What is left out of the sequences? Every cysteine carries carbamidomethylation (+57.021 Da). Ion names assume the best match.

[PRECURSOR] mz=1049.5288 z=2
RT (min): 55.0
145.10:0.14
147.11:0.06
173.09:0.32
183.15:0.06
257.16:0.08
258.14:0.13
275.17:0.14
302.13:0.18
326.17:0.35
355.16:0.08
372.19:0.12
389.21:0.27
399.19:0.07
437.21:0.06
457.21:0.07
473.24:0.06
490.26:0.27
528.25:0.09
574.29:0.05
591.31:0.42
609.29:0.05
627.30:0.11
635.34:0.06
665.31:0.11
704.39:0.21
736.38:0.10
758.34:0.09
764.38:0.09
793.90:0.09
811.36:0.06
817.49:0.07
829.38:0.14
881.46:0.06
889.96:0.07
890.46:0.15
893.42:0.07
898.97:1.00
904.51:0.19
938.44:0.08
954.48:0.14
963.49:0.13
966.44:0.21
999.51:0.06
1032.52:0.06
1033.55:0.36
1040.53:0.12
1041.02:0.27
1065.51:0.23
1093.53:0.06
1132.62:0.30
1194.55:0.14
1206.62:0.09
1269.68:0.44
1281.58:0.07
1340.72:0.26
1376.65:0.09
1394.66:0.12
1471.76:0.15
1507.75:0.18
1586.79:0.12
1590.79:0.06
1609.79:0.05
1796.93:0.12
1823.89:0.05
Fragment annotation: 147.11 y1 +K; 275.17 y2 +Q; 389.21 y3 +N; 490.26 y4 +T; 591.31 y5 +T; 704.39 y6 +L; 817.49 y7 +L; 904.51 y8 +S; 1033.55 y9 +E; 1132.62 y10 +V; 1269.68 y11 +H; 635.34 y11 2+; 1340.72 y12 +A; 1471.76 y13 +M; 736.38 y13 2+; 1586.79 y14 +D; 793.90 y14 2+; 1796.93 y16 +PL; 898.97 y16 2+; 963.49 y17 2+ +E; 173.09 b2 +TA; 302.13 b3 +E; 399.19 b4 +P; 627.30 b6 +LD; 758.34 b7 +M; 829.38 b8 +A; 966.44 b9 +H; 1065.51 b10 +V; 1194.55 b11 +E; 1281.58 b12 +S; 1394.66 b13 +L; 1507.75 b14 +L; 1823.89 b17 +TTN; 257.16 y2-H2O; 258.14 y2-NH3; 372.19 y3-NH3; 473.24 y4-NH3; 574.29 y5-NH3; 889.96 y16-H2O 2+; 890.46 y16-NH3 2+; 954.48 y17-H2O 2+; 609.29 b6-H2O; 811.36 b8-H2O; 1376.65 b13-H2O; 1590.79 b15-H2O; 145.10 a2; 938.44 a9; 1040.53 precursor-H2O 2+; 1041.02 precursor-NH3 2+; 326.17 int(PLD); 457.21 int(PLDM); 528.25 int(PLDMA); 665.31 int(PLDMAH)
Peptide matches:
  TAEPLDMAHVESLLTTNQK: 0.99
Formula: C89H148N24O32S | Monoisotopic mass: 2097.0412 Da | Explained intensity: 92% | Protein match: Phosphate acetyltransferase (GPY51_20055, A0A6L9JSC2) | Position in protein: 64-82 | Protein's organism: Photorhabdus laumondii | Stretches of unproven order: T1-A2

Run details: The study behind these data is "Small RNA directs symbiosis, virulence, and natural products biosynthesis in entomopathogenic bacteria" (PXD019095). Sampled organism(s): Photorhabdus laumondii. enzyme=trypsin. MS/MS acquired on Q Exactive.